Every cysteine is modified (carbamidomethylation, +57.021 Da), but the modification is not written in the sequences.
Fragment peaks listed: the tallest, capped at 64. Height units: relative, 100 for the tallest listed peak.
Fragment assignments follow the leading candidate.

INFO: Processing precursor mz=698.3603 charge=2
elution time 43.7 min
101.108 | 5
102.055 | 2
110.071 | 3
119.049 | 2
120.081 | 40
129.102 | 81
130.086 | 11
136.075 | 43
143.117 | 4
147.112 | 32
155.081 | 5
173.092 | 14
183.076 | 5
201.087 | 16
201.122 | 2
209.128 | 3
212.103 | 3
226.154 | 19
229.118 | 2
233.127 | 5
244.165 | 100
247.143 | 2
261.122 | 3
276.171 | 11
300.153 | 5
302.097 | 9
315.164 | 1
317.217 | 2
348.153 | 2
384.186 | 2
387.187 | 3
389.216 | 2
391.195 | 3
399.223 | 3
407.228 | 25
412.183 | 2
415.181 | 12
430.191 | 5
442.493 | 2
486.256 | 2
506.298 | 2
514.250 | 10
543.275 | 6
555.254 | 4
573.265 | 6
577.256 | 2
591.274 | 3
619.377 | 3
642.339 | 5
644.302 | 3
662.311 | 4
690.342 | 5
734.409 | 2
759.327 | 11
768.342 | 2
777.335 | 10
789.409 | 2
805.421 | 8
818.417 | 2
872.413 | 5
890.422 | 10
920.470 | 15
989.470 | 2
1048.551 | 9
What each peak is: 101.11 = imm. K; 102.06 = a1; 120.08 = imm. F; 129.10 = y1-18; 130.09 = y1-17; 136.08 = imm. Y; 147.11 = y1; 173.09 = a2; 183.08 = b2-18; 201.09 = b2; 201.12 = int DI-28; 226.15 = y2-18; 229.12 = int DI; 233.13 = int YP-28; 244.17 = y2; 261.12 = int YP; 276.17 = int FK; 300.15 = int ADI; 302.10 = int DAD; 315.16 = int KDA; 348.15 = b3; 389.22 = y3-18; 391.20 = int FKD; 399.22 = int ADIV; 407.23 = y3; 415.18 = int DADI; 430.19 = int KDAD; 506.30 = y4; 573.27 = b5-18; 591.27 = b5; 619.38 = y5; 644.30 = b6-18; 662.31 = b6; 734.41 = y6; 759.33 = b7-18; 777.34 = b7; 872.41 = b8-18; 890.42 = b8; 920.47 = y8
Sequence: EAFKDADIVYPK [0.99]
Elemental formula: C65H98N14O20; Theoretical neutral mass: 1394.7082 Da; Matched intensity: 86%; Cleavages seen: 10 of 11; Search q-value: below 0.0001; Neutral mass: 1394.706 Da; Order not shown by the fragments: E1-A2

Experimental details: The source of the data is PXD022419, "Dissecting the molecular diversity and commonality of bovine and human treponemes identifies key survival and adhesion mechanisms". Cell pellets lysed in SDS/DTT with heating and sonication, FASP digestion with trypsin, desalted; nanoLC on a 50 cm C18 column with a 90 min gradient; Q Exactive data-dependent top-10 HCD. Conditions of this sample: material: cell pellet. The proteins had been digested by trypsin. Which instrument? Q Exactive.